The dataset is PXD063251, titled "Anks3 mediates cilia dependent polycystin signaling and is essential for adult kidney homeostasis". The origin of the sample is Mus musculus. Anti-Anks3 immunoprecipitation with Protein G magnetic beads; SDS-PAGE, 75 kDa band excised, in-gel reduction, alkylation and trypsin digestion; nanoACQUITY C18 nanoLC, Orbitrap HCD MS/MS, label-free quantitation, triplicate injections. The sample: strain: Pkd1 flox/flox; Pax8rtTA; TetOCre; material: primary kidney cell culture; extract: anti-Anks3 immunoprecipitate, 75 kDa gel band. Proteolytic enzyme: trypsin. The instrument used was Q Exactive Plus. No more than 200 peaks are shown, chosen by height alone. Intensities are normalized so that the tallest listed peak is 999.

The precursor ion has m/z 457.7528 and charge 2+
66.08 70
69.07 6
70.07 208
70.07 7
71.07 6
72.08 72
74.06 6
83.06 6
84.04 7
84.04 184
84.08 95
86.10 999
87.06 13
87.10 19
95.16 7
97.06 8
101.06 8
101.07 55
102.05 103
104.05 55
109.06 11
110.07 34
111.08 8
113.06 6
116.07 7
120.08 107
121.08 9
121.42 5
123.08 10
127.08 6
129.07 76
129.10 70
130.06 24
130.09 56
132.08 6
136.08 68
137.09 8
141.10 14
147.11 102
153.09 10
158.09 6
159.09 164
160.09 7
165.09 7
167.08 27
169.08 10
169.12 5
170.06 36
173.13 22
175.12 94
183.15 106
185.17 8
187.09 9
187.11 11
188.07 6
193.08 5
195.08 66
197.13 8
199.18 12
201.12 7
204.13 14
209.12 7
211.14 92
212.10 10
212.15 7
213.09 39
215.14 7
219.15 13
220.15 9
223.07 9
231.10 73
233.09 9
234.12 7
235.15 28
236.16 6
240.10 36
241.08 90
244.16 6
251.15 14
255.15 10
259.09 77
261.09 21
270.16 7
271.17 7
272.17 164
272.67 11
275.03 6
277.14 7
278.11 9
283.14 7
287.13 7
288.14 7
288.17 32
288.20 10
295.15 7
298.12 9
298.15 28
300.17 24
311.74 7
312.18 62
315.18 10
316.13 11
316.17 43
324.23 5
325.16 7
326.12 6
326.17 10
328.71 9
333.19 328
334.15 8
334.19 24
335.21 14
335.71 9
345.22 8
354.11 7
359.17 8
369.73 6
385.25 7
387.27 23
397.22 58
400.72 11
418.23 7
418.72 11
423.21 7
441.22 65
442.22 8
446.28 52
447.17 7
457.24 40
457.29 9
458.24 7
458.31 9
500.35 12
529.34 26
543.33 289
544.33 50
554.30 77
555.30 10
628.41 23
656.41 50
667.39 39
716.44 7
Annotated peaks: 70.07 imm(P) | 71.07 imm(P) isotope | 84.04 imm(E-H2O) | 84.08 imm(K-NH3) | 86.10 imm(L/I) | 87.10 imm(L/I) isotope | 102.05 a1 | 129.10 y1-H2O | 130.09 y1-NH3 | 147.11 y1 | 159.09 imm(W) | 160.09 imm(W) isotope | 183.15 internal-LP-CO | 211.14 internal-LP | 212.15 internal-LP isotope | 231.10 a2 | 241.08 b2-H2O | 259.09 b2 | 272.17 y4 2+ | 272.67 y4 2+ isotope | 300.17 internal-IW | 315.18 y2-H2O | 316.17 y2-NH3 | 324.23 internal-LPI | 328.71 y5 2+ | 333.19 y2 | 334.19 y2 isotope | 397.22 internal-PIW | 446.28 y3 | 543.33 y4 | 544.33 y4 isotope | 656.41 y5
Proposed peptide: EELPIWK
ID confidence: near certain
Calculated mass: 913.4909 Da; Error: +0.1 ppm; Share of listed intensity explained: 64%; Protein match: Putative pre-mRNA-splicing factor ATP-dependent RNA helicase DHX32 (Dhx32, Q8BZS9); Species: Mus musculus; Observed mass: 913.491 Da